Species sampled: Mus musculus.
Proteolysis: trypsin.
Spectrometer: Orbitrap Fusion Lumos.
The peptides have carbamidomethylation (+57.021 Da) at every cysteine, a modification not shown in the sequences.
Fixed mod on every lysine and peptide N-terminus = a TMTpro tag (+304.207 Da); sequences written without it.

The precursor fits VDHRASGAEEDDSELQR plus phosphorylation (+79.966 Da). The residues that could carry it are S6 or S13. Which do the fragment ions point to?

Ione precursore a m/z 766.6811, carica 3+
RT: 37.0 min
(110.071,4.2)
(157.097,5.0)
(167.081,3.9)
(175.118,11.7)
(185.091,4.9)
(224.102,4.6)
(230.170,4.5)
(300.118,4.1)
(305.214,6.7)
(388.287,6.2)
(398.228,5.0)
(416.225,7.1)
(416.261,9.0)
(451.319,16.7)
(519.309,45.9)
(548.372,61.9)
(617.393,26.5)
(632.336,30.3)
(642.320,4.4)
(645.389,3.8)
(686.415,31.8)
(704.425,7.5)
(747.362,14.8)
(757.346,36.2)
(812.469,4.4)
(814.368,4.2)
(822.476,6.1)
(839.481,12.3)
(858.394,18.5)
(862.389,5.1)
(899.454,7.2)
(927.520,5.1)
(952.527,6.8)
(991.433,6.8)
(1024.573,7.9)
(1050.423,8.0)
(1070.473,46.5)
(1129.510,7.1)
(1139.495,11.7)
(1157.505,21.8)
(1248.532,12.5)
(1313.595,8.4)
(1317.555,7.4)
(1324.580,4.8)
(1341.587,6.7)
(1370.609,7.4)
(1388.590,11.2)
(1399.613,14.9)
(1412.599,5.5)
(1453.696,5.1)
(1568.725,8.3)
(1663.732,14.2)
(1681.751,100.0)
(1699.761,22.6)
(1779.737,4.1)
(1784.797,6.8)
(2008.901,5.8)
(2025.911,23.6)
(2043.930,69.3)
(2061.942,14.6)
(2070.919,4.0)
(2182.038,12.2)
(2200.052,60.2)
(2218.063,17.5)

Checked against y5 at 632.336, y6 at 747.362 and y11 at 1248.532: S6 fits, no fit for S13. It is on S6, making the peptide VDHRAS(ph)GAEEDDSELQR.

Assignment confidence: 99%
Interpreted peaks:
ion	m/z
imm H	110.071
y1	175.118
cleaved tag	305.214
b4-NH3²⁺	398.228
y3	416.261
b2	519.309
y5	632.336
y6	747.362
b4	812.469
y7	862.389
b6-H3PO4	952.527
y8	991.433
y11	1248.532
y12-H3PO4	1317.555
y13-H3PO4	1388.590
b11-H3PO4	1453.696
b12-H3PO4	1568.725
y15-H3PO4	1681.751
y15	1779.737
b14-H3PO4	1784.797